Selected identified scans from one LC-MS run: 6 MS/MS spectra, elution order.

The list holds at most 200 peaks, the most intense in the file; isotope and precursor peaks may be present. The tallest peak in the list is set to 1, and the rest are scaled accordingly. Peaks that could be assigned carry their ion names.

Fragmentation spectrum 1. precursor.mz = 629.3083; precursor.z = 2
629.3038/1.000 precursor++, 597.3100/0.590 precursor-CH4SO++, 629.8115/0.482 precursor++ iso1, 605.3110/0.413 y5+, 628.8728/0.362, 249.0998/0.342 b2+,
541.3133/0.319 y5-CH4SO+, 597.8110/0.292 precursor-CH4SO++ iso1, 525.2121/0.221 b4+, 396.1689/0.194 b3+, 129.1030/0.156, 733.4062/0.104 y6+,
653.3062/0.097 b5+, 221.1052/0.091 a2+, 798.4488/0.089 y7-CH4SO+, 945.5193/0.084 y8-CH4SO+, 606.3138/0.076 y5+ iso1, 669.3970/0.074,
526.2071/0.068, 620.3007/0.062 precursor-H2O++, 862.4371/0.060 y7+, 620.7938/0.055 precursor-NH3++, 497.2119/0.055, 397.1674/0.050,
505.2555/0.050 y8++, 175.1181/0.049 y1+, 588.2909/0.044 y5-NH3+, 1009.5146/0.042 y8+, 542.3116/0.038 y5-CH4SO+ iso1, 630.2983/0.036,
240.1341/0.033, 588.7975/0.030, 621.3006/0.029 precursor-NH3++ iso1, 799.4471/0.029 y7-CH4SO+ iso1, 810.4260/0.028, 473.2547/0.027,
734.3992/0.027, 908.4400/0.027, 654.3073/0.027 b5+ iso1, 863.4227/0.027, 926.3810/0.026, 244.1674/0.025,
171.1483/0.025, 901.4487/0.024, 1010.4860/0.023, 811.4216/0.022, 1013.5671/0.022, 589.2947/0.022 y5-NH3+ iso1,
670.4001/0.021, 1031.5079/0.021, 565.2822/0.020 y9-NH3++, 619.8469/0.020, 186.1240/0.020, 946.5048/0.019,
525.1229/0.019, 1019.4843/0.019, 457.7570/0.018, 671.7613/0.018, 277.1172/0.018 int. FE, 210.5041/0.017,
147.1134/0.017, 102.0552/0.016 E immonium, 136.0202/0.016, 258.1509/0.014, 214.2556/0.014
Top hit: [Gln->pyro-Glu]-QHFEKPSVM[Oxidation]R (confidence 0.99)

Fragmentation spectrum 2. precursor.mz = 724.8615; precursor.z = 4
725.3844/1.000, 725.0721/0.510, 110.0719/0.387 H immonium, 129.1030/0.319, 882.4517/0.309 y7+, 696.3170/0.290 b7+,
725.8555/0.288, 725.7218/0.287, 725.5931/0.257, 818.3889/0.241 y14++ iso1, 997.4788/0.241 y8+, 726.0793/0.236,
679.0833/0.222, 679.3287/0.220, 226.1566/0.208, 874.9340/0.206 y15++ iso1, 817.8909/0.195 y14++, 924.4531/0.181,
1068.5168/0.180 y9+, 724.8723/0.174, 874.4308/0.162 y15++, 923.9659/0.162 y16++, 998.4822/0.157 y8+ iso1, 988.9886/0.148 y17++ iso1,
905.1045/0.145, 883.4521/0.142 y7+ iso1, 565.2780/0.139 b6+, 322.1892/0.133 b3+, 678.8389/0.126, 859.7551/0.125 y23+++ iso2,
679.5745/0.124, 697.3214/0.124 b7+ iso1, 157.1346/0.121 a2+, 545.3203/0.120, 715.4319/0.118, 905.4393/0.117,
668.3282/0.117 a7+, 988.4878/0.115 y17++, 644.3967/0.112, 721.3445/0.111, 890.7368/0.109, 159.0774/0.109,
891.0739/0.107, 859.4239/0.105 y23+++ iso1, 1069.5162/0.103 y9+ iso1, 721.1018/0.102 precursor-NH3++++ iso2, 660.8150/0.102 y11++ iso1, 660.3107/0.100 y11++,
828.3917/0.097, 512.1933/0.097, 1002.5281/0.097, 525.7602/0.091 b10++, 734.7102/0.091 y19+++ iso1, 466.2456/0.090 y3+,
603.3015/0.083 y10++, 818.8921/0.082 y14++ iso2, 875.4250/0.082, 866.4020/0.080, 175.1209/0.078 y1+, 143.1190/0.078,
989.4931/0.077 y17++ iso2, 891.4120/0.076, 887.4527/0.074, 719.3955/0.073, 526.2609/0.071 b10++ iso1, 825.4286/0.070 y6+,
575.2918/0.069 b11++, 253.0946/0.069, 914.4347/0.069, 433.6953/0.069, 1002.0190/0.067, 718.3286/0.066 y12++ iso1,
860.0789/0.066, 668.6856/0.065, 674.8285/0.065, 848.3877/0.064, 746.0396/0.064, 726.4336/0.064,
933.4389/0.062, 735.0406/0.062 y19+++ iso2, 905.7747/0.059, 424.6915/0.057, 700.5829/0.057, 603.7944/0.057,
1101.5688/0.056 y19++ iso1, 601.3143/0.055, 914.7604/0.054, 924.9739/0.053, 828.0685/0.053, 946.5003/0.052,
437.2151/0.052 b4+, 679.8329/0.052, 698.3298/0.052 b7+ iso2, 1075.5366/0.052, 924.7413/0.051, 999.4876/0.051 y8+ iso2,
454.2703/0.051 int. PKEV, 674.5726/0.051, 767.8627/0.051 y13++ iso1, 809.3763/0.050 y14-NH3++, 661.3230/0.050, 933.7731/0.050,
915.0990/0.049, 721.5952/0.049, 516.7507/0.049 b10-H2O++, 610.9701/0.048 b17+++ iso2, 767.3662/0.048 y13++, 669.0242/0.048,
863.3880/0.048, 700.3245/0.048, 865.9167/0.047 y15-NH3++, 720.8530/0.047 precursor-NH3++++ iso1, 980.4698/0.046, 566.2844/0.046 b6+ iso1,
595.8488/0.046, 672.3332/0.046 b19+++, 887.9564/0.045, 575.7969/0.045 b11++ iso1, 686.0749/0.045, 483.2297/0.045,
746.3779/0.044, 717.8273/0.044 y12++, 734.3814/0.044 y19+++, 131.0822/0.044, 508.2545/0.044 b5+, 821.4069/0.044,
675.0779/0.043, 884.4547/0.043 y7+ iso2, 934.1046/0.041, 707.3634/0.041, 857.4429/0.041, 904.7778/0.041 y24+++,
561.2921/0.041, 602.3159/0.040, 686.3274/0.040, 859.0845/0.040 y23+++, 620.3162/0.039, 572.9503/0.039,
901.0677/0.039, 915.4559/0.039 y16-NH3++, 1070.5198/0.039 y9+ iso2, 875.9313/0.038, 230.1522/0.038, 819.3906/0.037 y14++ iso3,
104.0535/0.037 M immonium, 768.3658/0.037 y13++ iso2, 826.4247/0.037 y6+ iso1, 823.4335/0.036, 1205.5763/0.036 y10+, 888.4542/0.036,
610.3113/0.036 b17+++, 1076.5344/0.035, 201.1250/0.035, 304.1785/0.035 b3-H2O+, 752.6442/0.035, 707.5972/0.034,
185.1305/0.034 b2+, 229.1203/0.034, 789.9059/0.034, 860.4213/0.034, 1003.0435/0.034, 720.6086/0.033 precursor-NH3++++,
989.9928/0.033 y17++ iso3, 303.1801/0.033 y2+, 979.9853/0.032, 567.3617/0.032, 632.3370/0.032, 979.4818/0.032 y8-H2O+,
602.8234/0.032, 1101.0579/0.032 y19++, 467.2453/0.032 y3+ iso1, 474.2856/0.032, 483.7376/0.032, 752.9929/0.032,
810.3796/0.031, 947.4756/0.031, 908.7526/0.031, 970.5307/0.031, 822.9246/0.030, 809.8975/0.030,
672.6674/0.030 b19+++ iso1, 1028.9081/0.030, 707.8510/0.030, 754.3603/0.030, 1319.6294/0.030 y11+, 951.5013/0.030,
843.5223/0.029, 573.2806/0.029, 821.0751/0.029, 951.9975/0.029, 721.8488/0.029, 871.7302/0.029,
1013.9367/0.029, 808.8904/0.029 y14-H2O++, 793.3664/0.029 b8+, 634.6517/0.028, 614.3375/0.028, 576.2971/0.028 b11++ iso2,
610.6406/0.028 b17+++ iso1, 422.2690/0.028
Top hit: ALHDAGMPKEVLTVDNHADGPYVYQR (confidence 0.99)

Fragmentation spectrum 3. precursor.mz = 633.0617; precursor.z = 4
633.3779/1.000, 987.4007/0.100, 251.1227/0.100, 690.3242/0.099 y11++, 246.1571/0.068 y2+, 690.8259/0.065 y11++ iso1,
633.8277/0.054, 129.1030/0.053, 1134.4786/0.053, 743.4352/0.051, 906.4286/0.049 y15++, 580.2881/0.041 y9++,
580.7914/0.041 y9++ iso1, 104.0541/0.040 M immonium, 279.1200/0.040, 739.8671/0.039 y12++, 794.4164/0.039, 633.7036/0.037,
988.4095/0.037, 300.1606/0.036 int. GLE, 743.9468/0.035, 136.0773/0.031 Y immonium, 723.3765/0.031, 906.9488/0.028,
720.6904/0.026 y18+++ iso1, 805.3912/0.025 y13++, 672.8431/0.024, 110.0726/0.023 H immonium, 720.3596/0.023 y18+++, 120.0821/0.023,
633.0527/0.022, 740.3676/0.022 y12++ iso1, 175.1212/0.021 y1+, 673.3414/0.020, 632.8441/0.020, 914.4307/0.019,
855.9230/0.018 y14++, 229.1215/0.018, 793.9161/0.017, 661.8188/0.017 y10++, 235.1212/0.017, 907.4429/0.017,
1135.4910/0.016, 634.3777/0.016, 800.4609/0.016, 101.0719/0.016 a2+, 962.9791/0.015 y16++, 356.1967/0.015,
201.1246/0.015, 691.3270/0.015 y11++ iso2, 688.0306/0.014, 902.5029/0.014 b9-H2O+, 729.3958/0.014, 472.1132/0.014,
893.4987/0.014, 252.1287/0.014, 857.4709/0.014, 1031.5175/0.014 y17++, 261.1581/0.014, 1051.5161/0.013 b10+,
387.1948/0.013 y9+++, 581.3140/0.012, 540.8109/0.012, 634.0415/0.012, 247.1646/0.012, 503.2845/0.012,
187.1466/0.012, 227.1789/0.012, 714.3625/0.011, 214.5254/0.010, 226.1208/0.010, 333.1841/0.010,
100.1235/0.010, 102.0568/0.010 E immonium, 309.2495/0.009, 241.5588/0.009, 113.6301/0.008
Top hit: AGLEPHITTMVGYPWETREDAR (confidence 0.90)

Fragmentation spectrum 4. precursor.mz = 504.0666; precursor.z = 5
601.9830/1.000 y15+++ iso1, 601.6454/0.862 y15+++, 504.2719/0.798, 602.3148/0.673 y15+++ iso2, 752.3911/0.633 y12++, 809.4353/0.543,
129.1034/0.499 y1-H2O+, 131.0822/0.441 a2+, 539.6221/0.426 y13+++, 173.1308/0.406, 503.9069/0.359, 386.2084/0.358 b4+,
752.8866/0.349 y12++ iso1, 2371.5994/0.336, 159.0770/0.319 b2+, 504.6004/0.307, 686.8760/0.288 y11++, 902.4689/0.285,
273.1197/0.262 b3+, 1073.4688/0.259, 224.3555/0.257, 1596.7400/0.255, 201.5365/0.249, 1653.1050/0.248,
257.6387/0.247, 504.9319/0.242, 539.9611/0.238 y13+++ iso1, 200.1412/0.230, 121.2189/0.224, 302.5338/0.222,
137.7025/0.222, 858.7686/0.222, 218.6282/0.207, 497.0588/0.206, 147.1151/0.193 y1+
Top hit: SANIQTVGELMQKTEHEMLKTK (confidence 0.90)

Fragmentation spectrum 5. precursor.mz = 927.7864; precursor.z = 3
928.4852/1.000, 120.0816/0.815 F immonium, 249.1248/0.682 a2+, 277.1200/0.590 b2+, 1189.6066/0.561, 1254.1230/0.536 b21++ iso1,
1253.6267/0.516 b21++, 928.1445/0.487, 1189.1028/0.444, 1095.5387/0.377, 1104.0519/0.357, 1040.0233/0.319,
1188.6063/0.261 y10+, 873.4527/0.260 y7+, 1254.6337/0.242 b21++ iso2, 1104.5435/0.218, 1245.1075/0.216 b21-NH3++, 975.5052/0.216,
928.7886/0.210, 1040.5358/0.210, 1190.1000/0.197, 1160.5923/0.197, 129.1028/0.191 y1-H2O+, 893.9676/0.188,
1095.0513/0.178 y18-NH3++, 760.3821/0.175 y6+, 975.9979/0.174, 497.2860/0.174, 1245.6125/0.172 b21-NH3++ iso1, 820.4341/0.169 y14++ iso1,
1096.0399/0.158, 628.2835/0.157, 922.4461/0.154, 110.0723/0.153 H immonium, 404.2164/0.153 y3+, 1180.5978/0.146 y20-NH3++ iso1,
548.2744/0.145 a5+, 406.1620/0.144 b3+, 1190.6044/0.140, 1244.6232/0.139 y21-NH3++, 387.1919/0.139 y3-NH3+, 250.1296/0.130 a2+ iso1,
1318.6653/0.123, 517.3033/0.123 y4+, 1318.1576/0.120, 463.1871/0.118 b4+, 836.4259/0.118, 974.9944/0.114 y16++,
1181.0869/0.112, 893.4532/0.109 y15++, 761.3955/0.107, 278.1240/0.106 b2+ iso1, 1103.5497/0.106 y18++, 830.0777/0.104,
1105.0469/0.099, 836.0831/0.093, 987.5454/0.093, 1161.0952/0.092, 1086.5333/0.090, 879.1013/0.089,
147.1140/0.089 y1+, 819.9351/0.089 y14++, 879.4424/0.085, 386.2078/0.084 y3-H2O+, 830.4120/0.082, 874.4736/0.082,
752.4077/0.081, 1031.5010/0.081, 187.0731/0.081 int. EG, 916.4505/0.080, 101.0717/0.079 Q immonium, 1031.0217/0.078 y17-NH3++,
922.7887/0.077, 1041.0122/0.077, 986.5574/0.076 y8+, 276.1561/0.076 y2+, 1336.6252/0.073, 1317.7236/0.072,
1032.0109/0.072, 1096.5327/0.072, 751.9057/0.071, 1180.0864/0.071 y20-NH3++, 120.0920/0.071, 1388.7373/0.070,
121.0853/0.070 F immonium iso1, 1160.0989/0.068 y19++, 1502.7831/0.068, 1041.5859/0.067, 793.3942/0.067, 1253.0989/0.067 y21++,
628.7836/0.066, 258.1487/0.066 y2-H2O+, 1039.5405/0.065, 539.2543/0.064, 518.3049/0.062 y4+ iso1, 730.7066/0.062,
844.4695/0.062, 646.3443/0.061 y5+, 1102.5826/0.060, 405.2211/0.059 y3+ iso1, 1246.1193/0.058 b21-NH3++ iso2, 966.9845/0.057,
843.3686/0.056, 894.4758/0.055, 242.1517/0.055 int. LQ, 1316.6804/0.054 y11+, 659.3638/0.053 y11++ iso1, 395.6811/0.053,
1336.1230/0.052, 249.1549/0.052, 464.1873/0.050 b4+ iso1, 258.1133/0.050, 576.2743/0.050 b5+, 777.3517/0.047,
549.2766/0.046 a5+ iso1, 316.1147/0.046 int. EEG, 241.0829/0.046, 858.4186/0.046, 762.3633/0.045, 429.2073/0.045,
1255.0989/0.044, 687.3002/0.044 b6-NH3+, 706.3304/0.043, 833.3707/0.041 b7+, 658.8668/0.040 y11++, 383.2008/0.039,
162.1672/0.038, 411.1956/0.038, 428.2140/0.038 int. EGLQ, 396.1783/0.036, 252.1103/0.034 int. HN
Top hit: FEEGLQEYFHNAKSDILNEIQEK (confidence 0.99)

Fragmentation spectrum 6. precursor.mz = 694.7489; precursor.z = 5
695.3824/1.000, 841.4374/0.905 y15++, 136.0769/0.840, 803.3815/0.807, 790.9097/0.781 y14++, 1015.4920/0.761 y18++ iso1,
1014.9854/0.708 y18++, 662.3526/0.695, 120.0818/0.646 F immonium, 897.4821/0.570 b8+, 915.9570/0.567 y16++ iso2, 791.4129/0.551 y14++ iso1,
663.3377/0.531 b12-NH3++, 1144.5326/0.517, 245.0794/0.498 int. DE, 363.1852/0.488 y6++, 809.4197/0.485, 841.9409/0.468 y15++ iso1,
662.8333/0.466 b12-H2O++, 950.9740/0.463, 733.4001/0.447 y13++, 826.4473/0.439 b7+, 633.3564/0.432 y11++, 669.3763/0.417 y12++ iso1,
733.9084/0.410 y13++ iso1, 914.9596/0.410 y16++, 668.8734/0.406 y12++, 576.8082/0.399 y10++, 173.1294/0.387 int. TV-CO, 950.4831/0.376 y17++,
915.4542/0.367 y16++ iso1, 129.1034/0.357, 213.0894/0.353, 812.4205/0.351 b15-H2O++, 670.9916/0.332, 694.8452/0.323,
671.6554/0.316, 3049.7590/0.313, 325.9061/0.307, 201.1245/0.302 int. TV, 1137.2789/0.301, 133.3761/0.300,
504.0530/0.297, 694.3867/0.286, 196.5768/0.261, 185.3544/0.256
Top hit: TIVHDLFANTETVEAM[Oxidation]TDEALDALKHGEVQR (confidence 0.90)

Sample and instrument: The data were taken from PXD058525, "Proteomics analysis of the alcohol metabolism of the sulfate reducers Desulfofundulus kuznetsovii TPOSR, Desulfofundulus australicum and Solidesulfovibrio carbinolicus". Recorded for this sample: material: cells; genotype: wild type; treatment: electron donor: ethanol; dose: 20 mM; medium: sulfate basal medium with cobalt and vitamin B12; time: mid-exponential phase. Digestion: trypsin. Acquisition: HCD on Orbitrap Exploris 480.